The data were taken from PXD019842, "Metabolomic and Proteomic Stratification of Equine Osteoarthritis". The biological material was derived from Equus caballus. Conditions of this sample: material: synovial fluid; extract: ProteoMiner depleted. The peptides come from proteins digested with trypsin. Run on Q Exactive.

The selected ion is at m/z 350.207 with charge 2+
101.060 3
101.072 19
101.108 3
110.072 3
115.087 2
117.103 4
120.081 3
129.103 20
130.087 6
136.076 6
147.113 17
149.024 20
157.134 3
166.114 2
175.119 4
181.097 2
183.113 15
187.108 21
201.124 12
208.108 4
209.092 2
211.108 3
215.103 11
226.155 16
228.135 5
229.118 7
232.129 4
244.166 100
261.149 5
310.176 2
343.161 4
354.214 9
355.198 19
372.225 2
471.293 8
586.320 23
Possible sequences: {"LDVAGPK": 0.98}
Elemental formula: C31H54N8O10; Neutral mass: 698.399 Da
Fragment assignments:
101.108: immonium K
129.103: y1-H2O
130.087: y1-NH3
147.113: y1
187.108: int. DV-CO
201.124: a2
211.108: b2-H2O
215.103: int. DV
226.155: y2-H2O
228.135: int. VAG
229.118: b2
244.166: y2
310.176: b3-H2O
343.161: int. DVAG
354.214: y4-H2O
355.198: y4-NH3
372.225: y4
471.293: y5
586.320: y6